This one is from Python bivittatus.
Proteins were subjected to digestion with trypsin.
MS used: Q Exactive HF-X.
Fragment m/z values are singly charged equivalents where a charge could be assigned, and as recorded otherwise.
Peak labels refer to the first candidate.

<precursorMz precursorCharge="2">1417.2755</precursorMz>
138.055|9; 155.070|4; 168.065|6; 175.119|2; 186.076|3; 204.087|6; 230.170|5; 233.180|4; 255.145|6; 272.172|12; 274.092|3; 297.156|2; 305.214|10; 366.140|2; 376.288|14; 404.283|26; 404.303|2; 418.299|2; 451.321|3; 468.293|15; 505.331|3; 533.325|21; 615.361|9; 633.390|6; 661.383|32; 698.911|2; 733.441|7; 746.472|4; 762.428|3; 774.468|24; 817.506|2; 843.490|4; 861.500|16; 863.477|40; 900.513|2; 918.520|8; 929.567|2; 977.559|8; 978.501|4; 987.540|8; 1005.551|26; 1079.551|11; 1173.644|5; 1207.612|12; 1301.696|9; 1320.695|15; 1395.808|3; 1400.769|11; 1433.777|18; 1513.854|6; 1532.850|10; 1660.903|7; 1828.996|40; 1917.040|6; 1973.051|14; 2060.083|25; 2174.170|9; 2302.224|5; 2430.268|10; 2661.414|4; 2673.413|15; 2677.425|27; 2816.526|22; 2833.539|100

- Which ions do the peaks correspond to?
  175.119 (y1+ +R), 272.172 (y2+ +P), 468.293 (y4+ +PV), 615.361 (y5+ +F), 762.428 (y6+ +F), 863.477 (y7+ +T), 978.501 (y8+ +D), 1079.551 (y9+ +T), 1207.612 (y10+ +Q), 1320.695 (y11+ +L), 1433.777 (y12+ +L), 1532.850 (y13+ +V), 1660.903 (y14+ +Q), 1828.996 (y16+ +PA), 1973.051 (y18+ +GS), 2060.083 (y19+ +S), 2430.268 (y22+ +EQL), 404.283 (b1+ +[TMTpro]-V), 533.325 (b2+ +E), 661.383 (b3+ +Q), 774.468 (b4+ +L), 861.500 (b5+ +S), 918.520 (b6+ +G), 1005.551 (b7+ +S), 1173.644 (b9+ +PA), 1301.696 (b10+ +Q), 1400.769 (b11+ +V), 1513.854 (b12+ +L), 255.145 (y2-NH3+), 843.490 (b5-H2O+), 900.513 (b6-H2O+), 987.540 (b7-H2O+), 376.288 (a1+), 505.331 (a2+), 633.390 (a3+), 746.472 (a4+), 977.559 (a7+), 2833.539 (precursor+), 297.156 (internal PAQ), 305.214 (intact tag)

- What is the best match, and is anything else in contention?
  [TMTpro]-VEQLSGSPAQVLLQTDTFFPVPR
Confidence in the match: 99%

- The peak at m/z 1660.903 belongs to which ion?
  m/z 1660.903, ion y14+, the last 14 residues (QVLLQTDTFFPVPR), charge 1+.